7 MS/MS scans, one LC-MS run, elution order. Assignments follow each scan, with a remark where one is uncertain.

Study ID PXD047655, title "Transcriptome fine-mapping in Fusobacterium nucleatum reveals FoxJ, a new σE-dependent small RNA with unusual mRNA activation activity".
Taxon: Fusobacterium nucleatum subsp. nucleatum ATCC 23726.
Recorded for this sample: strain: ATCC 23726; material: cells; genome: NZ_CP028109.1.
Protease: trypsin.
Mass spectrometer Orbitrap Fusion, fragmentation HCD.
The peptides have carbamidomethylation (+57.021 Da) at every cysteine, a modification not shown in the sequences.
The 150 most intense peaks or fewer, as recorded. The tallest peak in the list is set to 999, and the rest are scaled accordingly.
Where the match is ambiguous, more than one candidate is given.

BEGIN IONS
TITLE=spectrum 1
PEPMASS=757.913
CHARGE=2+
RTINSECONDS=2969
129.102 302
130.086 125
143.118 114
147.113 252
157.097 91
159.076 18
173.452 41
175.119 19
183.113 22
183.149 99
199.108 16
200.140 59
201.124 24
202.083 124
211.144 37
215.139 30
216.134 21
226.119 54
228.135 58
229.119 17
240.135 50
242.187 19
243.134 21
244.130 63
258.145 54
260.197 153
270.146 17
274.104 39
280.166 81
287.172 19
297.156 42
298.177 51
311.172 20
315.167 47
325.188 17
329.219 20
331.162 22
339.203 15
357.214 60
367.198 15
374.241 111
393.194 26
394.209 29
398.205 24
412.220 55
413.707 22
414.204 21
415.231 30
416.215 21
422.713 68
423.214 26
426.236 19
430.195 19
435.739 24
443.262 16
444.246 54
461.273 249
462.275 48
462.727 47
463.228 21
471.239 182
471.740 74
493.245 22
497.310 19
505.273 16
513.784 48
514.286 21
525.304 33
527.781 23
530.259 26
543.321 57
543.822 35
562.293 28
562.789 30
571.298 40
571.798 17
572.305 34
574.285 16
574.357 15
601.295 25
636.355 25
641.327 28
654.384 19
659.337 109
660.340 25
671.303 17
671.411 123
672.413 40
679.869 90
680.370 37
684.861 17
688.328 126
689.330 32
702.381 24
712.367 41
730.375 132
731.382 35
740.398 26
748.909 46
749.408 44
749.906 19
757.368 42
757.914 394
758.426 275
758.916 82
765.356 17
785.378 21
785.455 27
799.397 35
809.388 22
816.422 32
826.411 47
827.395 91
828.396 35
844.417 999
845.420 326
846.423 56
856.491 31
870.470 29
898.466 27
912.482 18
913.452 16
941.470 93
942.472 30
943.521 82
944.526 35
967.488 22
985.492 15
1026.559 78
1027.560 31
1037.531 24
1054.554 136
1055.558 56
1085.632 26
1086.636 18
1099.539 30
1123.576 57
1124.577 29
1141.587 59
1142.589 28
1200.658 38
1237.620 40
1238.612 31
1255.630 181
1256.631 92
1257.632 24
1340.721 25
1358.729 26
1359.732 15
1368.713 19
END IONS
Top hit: GVSADK(me)SANPISNIK
Confidence: high
Other candidates: n/a
Theoretical neutral mass: 1513.8100 Da | Share of listed intensity explained: 82% | Observed mass: 1513.811 Da
Identified fragments: 129.10 a(2), 130.09 y(1)-NH3, 147.11 y(1), 157.10 b(2), 159.08 int(SA), 183.11 int(IS-H2O), 183.15 int(PI-CO), 200.14 int(NI-CO), 201.12 int(IS), 202.08 int(SN), 211.14 int(PI), 216.13 a(3), 226.12 b(3)-H2O, 228.14 int(NI), 242.19 y(2)-H2O, 244.13 b(3), 258.15 int(DK(me)), 260.20 y(2), 274.10 int(SAD), 280.17 int(PIS-H2O), 287.17 a(4), 297.16 b(4)-H2O, 298.18 int(PIS), 315.17 b(4), 325.19 int(NPI), 357.21 y(3)-NH3, 374.24 y(3), 412.22 int(NPIS), 413.71 b(9)-H2O^2, 415.23 int(K(me)SAN), 416.22 int(SADK(me)), 422.71 b(9)^2, 423.21 b(9)^2 isotope, 430.20 b(5), 443.26 y(4)-H2O, 444.25 y(4)-NH3, 461.27 y(4), 462.28 y(4) isotope, 462.73 b(10)-NH3^2, 463.23 b(10)-NH3^2 isotope, 471.24 b(10)^2, 471.74 b(10)^2 isotope, 525.30 int(PISNI), 527.78 b(11)^2, 543.32 y(10)^2, 543.82 y(10)^2 isotope, 562.29 b(12)-H2O^2, 562.79 b(12)-NH3^2, 571.30 b(12)^2, 571.80 b(12)^2 isotope, 574.36 y(5), 636.36 y(12)^2, 641.33 b(7)-H2O, 654.38 y(6)-NH3, 659.34 b(7), 660.34 b(7) isotope, 671.41 y(6), 672.41 y(6) isotope, 679.87 y(13)^2, 680.37 y(13)^2 isotope, 684.86 b(14)^2, 702.38 a(8), 712.37 b(8)-H2O, 730.38 b(8), 731.38 b(8) isotope, 748.91 parent-H2O^2, 749.41 parent-H2O^2 isotope, 749.91 parent-H2O^2 2nd isotope, 757.91 parent^2, 785.46 y(7), 816.42 a(9), 826.41 b(9)-H2O, 827.40 b(9)-NH3, 828.40 b(9)-NH3 isotope, 844.42 b(9), 845.42 b(9) isotope, 846.42 b(9) 2nd isotope, 856.49 y(8), 941.47 b(10), 942.47 b(10) isotope, 943.52 y(9), 944.53 y(9) isotope, 1026.56 a(11), 1027.56 a(11) isotope, 1037.53 b(11)-NH3, 1054.55 b(11), 1055.56 b(11) isotope, 1085.63 y(10), 1086.64 y(10) isotope, 1123.58 b(12)-H2O, 1124.58 b(12)-H2O isotope, 1141.59 b(12), 1142.59 b(12) isotope, 1200.66 y(11), 1237.62 b(13)-H2O, 1255.63 b(13), 1256.63 b(13) isotope, 1257.63 b(13) 2nd isotope, 1340.72 y(13)-H2O, 1358.73 y(13), 1359.73 y(13) isotope, 1368.71 b(14)

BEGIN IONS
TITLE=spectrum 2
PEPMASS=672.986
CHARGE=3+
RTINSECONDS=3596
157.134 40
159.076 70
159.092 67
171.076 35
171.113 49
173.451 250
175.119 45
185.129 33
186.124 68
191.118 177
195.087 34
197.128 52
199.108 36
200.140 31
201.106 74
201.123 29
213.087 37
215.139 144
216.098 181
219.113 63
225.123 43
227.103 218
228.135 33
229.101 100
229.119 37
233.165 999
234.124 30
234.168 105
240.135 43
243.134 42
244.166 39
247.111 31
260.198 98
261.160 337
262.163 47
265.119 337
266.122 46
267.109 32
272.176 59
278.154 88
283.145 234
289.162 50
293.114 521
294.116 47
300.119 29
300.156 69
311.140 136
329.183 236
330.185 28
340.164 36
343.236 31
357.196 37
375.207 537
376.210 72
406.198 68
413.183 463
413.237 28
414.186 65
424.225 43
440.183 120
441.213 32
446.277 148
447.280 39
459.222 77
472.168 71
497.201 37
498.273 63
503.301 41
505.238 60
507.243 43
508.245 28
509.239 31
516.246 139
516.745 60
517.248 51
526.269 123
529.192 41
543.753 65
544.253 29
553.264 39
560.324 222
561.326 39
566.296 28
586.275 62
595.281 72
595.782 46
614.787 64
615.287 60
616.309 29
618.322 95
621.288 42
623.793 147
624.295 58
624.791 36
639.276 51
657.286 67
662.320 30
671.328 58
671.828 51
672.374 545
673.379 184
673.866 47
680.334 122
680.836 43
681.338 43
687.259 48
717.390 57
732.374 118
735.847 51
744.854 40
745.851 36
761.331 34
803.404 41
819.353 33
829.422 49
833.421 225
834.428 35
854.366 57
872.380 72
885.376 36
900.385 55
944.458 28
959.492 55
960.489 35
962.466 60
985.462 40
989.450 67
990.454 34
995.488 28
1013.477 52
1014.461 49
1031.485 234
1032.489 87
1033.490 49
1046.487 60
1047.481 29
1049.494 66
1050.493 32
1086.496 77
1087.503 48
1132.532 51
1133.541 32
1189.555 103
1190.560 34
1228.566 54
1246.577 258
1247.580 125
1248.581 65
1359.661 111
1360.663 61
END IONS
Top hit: unidentified
Observed mass: 2015.936 Da

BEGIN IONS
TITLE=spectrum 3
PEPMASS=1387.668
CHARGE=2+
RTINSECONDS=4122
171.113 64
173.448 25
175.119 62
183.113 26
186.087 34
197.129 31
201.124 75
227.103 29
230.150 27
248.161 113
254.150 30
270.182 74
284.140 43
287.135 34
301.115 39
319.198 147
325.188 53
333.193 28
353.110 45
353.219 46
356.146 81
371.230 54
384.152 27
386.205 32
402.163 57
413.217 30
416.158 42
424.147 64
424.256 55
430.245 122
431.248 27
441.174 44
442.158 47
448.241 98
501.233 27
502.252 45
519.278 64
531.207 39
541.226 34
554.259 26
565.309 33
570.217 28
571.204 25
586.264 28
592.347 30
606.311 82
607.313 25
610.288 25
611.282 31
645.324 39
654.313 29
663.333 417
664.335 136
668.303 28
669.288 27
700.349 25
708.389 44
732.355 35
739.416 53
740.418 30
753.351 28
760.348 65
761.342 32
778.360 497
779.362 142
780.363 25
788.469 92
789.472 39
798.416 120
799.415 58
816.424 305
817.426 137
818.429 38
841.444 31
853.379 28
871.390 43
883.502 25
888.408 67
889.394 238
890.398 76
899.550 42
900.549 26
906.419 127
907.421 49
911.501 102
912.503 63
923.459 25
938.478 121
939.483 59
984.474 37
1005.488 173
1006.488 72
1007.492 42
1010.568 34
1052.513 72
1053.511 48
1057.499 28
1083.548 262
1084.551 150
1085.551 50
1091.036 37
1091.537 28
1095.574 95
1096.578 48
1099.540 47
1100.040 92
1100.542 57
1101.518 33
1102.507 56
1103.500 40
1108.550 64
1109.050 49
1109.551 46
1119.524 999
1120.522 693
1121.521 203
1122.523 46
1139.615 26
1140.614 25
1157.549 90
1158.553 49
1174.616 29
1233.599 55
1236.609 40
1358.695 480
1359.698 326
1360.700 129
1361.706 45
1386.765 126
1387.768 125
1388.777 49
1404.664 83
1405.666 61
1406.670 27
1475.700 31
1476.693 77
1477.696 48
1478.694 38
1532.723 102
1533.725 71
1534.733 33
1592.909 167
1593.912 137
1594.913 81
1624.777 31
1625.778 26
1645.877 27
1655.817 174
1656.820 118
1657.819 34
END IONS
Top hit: GIVTANDGQGTNLGAGNIDVQN(deam)GSAEATK picked at isotope +1
Confidence: high
Other candidates: n/a
Theoretical neutral mass: 2772.3162 Da | Share of listed intensity explained: 32% | Observed mass: 2773.321 Da (M+1 peak)
Identified fragments: 171.11 b(2), 186.09 int(GAG), 230.15 y(2)-H2O, 248.16 y(2), 270.18 b(3), 287.14 int(TAN), 301.12 int(AND), 319.20 y(3), 353.22 b(4)-H2O, 371.23 b(4), 386.21 int(VTAN), 402.16 int(TAND), 424.26 b(5)-H2O, 448.24 y(4), 502.25 y(5)-NH3, 519.28 y(5), 606.31 y(6), 607.31 y(6) isotope, 645.32 y(7)-H2O, 654.31 b(7)-NH3, 663.33 y(7), 664.34 y(7) isotope, 760.35 y(8)-H2O, 778.36 y(8), 779.36 y(8) isotope, 780.36 y(8) 2nd isotope, 888.41 y(9)-H2O, 889.39 y(9)-NH3, 890.40 y(9)-NH3 isotope, 906.42 y(9), 907.42 y(9) isotope, 1005.49 y(10), 1006.49 y(10) isotope, 1007.49 y(10) 2nd isotope, 1102.51 y(11)-H2O, 1233.60 y(12), 1404.66 y(14), 1405.67 y(14) isotope, 1406.67 y(14) 2nd isotope, 1475.70 y(15), 1476.69 y(15) isotope, 1477.70 y(15) 2nd isotope, 1478.69 y(15) 3rd isotope, 1532.72 y(16), 1533.73 y(16) isotope, 1534.73 y(16) 2nd isotope

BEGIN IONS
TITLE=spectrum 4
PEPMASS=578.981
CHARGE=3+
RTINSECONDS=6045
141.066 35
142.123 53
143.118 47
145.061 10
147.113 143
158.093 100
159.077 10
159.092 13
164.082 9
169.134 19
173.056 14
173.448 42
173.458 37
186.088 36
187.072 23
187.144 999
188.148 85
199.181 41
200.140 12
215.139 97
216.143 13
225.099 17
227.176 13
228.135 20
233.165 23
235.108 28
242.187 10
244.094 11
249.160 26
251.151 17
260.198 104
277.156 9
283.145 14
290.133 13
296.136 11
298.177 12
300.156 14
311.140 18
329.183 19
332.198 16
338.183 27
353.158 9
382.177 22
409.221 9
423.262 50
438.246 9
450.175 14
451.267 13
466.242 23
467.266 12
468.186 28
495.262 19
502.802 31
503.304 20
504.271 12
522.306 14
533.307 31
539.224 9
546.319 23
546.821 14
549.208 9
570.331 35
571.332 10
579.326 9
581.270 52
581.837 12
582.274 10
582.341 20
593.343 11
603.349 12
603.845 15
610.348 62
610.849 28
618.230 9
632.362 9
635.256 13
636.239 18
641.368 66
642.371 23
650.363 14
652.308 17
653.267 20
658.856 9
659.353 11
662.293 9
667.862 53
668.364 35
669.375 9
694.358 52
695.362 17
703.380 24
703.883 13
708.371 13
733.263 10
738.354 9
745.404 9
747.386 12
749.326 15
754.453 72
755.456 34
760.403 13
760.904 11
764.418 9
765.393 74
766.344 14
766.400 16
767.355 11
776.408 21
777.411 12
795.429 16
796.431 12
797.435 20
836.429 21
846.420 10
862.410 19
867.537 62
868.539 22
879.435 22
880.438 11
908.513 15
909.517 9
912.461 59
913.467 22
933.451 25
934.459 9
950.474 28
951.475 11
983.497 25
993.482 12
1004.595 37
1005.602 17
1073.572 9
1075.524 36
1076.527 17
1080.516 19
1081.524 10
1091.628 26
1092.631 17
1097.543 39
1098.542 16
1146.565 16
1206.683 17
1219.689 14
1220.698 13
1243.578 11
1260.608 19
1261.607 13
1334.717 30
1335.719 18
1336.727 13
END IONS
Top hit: TINAN(deam)GASHLIAFYIK picked at isotope +1
Confidence: high
Other candidates: n/a
Theoretical neutral mass: 1732.9148 Da | Share of listed intensity explained: 65% | Observed mass: 1733.921 Da (M+1 peak)
Identified fragments: 141.07 int(AS-H2O), 145.06 int(N(deam)G-CO), 147.11 y(1), 158.09 int(NA-CO), 159.08 int(AS), 173.06 int(N(deam)G), 186.09 int(NA), 187.07 int(AN(deam)), 187.14 a(2), 188.15 a(2) isotope, 199.18 int(LI-CO), 200.14 int(IN-CO), 215.14 b(2), 216.14 b(2) isotope, 225.10 int(SH), 227.18 int(LI), 228.14 int(IN), 242.19 y(2)-H2O, 244.09 int(AN(deam)G), 251.15 int(HL), 260.20 y(2), 277.16 y(4)-NH3^2, 283.15 int(FY-CO), 296.14 int(ASH), 311.14 int(FY), 329.18 b(3), 332.20 int(IAF), 338.18 int(SHL), 353.16 int(GASH), 382.18 int(AFY), 409.22 int(ASHL), 423.26 y(3), 451.27 int(SHLI), 495.26 int(IAFY), 502.80 y(8)^2, 503.30 y(8)^2 isotope, 546.32 y(9)^2, 546.82 y(9)^2 isotope, 570.33 y(4), 571.33 y(4) isotope, 581.84 y(10)^2, 582.34 y(10)^2 isotope, 610.35 y(11)^2, 610.85 y(11)^2 isotope, 641.37 y(5), 642.37 y(5) isotope, 658.86 y(12)-H2O^2, 659.35 y(12)-NH3^2, 667.86 y(12)^2, 668.36 y(12)^2 isotope, 703.38 y(13)^2, 703.88 y(13)^2 isotope, 754.45 y(6), 755.46 y(6) isotope, 760.40 y(14)^2, 760.90 y(14)^2 isotope, 867.54 y(7), 868.54 y(7) isotope, 1004.60 y(8), 1005.60 y(8) isotope, 1091.63 y(9), 1092.63 y(9) isotope, 1219.69 y(11), 1220.70 y(11) isotope, 1334.72 y(12), 1335.72 y(12) isotope, 1336.73 y(12) 2nd isotope

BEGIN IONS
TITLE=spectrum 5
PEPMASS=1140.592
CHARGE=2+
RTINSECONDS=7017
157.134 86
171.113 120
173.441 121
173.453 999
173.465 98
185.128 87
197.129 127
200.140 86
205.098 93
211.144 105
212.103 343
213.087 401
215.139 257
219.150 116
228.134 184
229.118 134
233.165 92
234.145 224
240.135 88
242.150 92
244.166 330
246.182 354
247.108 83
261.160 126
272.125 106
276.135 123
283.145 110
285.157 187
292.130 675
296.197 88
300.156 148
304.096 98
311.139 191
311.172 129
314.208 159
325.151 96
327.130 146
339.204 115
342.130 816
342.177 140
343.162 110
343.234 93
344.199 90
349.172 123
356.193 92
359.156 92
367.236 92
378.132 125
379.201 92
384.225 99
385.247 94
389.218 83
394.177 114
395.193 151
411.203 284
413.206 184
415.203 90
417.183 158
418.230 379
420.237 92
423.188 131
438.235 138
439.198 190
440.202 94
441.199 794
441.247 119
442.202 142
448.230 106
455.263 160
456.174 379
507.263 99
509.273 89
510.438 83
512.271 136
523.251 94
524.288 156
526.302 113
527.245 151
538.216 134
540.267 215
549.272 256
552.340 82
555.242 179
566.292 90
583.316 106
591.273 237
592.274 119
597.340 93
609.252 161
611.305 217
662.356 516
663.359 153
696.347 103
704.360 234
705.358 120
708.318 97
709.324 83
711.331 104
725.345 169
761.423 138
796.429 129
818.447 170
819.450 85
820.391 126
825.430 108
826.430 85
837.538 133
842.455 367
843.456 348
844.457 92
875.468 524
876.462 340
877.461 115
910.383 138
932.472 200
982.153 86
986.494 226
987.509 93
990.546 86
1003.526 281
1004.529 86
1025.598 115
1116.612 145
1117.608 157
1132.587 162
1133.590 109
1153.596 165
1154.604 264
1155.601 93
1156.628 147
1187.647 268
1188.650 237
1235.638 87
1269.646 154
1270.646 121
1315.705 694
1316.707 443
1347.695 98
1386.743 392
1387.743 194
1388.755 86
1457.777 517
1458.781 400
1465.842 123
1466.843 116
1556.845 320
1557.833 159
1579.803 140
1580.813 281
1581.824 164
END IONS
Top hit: GAYFLFPNVHSIIDIGGQDSK picked at isotope +2
Confidence: low
Other candidates: GAYFLFPN(deam)VHSIIDIGGQDSK picked at isotope +1 (very low)
Observed mass: 2279.169 Da (M+2 peak)
Identified fragments, assuming the first: 234.15 y(2), 292.13 b(3), 349.17 y(3), 411.20 a(4), 439.20 b(4), 440.20 b(4) isotope, 591.27 y(6), 592.27 y(6) isotope, 704.36 y(7), 705.36 y(7) isotope, 932.47 y(9), 1132.59 y(11), 1133.59 y(11) isotope, 1269.65 y(12), 1270.65 y(12) isotope, 1579.80 y(15), 1580.81 y(15) isotope, 1581.82 y(15) 2nd isotope

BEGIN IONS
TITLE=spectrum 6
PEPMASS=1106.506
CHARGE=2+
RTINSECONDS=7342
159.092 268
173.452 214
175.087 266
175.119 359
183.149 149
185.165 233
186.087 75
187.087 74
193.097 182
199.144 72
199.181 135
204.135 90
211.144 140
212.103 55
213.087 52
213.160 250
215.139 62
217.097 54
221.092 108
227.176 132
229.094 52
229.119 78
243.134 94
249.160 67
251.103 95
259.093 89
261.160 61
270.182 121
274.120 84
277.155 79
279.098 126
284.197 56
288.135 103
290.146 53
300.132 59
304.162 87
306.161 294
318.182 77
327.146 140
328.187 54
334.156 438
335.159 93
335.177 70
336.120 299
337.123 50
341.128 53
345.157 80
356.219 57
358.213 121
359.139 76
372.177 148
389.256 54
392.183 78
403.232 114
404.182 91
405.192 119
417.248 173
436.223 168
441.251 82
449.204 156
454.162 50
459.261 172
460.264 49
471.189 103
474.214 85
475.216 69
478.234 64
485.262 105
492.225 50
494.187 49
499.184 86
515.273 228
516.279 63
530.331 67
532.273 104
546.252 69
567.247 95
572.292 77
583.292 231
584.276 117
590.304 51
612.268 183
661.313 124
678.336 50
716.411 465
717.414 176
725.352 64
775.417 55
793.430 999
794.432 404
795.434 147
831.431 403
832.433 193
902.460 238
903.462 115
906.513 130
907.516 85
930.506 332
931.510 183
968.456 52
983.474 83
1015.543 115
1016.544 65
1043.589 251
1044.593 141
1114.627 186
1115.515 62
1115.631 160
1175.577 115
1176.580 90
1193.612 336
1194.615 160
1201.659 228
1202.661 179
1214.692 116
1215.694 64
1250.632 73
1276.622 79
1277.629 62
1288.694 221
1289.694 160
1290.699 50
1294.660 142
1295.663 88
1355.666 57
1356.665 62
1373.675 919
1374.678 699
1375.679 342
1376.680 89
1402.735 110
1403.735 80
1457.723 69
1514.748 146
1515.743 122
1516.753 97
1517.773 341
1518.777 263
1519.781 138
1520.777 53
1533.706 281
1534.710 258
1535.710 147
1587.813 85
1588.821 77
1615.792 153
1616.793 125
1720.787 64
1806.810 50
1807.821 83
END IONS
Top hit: FWASWCPTCLAGLEELDR picked at isotope +1
Confidence: very high
Other candidates: n/a
Theoretical neutral mass: 2209.9925 Da | Share of listed intensity explained: 30% | Observed mass: 2210.997 Da (M+1 peak)
Identified fragments: 159.09 imm. W, 175.12 y(1), 290.15 y(2), 306.16 a(2), 327.15 int(WAS-H2O), 334.16 b(2), 335.16 b(2) isotope, 341.13 int(CPT-H2O), 345.16 int(WAS), 359.14 int(CPT), 372.18 int(LEE), 403.23 y(3), 405.19 b(3), 474.21 b(4)-H2O, 485.26 int(LEEL), 492.23 b(4), 532.27 y(4), 661.31 y(5), 678.34 y(12)-H2O^2, 902.46 y(8), 903.46 y(8) isotope, 1015.54 y(9), 1016.54 y(9) isotope, 1175.58 y(10), 1176.58 y(10) isotope, 1276.62 y(11), 1277.63 y(11) isotope, 1355.67 y(12)-H2O, 1356.67 y(12)-H2O isotope, 1373.68 y(12), 1374.68 y(12) isotope, 1375.68 y(12) 2nd isotope, 1376.68 y(12) 3rd isotope, 1533.71 y(13), 1534.71 y(13) isotope, 1535.71 y(13) 2nd isotope, 1806.81 y(15), 1807.82 y(15) isotope

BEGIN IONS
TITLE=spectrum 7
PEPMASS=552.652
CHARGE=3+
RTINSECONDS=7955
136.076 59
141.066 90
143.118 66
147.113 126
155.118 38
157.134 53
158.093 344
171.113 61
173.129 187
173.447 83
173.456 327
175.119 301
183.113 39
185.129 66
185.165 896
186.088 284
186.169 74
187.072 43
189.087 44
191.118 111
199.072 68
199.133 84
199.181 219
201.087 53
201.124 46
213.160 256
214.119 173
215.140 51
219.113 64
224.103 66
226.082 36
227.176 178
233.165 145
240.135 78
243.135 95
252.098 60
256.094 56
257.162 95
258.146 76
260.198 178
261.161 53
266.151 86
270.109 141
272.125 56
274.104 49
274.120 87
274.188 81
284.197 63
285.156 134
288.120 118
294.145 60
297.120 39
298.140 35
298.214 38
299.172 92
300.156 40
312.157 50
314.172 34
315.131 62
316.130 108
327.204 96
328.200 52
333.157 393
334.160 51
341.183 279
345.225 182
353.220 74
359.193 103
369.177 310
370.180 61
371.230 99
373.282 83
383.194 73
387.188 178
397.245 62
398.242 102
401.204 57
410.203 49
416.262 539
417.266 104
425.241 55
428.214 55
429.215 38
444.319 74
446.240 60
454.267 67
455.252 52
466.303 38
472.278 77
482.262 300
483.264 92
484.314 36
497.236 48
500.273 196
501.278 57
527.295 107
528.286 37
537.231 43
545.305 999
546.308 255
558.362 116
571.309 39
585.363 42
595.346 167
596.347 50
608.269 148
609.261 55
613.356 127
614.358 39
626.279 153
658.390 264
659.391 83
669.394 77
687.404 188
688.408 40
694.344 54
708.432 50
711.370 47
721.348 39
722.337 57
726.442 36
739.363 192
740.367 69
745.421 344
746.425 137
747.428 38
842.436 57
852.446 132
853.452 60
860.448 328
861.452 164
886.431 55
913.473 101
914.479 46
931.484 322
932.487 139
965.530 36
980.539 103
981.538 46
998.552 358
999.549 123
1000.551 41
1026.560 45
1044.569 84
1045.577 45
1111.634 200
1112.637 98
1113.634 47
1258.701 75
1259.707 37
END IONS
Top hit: LVNAFLET(-h2o)VENALLK
Confidence: low
Other candidates: LVNAFLE(-h2o)TVENALLK (very low)
Observed mass: 1654.934 Da
Identified fragments, assuming the first: 147.11 y(1), 185.17 a(2), 186.17 a(2) isotope, 213.16 b(2), 260.20 y(2), 285.16 int(VNA), 294.15 int(ET(-h2o)V-H2O), 297.12 int(ENA-H2O), 298.21 int(ALL), 299.17 int(NAL), 312.16 int(ET(-h2o)V), 315.13 int(ENA), 327.20 b(3), 333.16 int(NAF), 334.16 int(NAF) isotope, 373.28 y(3), 398.24 b(4), 425.24 int(LET(-h2o)V), 428.21 int(ENAL), 444.32 y(4), 446.24 int(NAFL), 527.30 b(5)-H2O, 528.29 b(5)-NH3, 545.31 b(5), 546.31 b(5) isotope, 558.36 y(5), 658.39 b(6), 659.39 b(6) isotope, 669.39 y(6)-H2O, 687.40 y(6), 688.41 y(6) isotope, 980.54 y(9)-H2O, 981.54 y(9)-H2O isotope, 998.55 y(9), 999.55 y(9) isotope, 1000.55 y(9) 2nd isotope, 1111.63 y(10), 1112.64 y(10) isotope, 1113.63 y(10) 2nd isotope, 1258.70 y(11), 1259.71 y(11) isotope